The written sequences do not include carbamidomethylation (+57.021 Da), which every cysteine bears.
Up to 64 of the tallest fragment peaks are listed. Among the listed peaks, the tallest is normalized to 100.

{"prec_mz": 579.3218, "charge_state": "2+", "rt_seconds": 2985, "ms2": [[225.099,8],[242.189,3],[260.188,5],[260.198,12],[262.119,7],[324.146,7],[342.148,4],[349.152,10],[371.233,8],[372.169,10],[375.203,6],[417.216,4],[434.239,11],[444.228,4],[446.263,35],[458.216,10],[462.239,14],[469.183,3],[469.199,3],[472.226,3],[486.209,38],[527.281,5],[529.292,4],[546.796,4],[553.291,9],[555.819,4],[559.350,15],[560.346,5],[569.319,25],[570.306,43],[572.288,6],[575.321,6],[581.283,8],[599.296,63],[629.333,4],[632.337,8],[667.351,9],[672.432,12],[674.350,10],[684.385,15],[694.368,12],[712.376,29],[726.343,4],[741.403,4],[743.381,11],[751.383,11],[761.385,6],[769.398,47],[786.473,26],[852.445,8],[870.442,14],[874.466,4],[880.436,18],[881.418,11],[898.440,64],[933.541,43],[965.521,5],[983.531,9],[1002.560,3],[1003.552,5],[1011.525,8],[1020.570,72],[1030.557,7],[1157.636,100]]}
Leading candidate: HSFNLLGELK (very strong)
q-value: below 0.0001
Measured neutral mass: 1156.629 Da
Interpreted peaks: y2 260.198 | y4 446.263 | y5 559.350 | y6 672.432 | y7 786.473 | y8 933.541 | y9 1020.570 | b2 225.099 | b3 372.169 | b4 486.209 | b5 599.296 | b6 712.376 | b7 769.398 | b8 898.440 | b9 1011.525 | y3-H2O 371.233 | y9-H2O 1002.560 | y9-NH3 1003.552 | b4-NH3 469.183 | b5-H2O 581.283 | b6-H2O 694.368 | b7-H2O 751.383 | b8-H2O 880.436 | b8-NH3 881.418 | a4 458.216 | a6 684.385 | a7 741.403 | a9 983.531 | parent-H2O^2 570.306 | parent 1157.636 | internal FN 262.119 | internal SFN 349.152 | internal FNL 375.203 | internal SFNL 462.239

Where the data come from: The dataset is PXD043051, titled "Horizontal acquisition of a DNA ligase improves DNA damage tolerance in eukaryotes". In terms of species, the sample is from Adineta vaga. Digestion was done with trypsin. Instrument for these spectra: timsTOF Pro.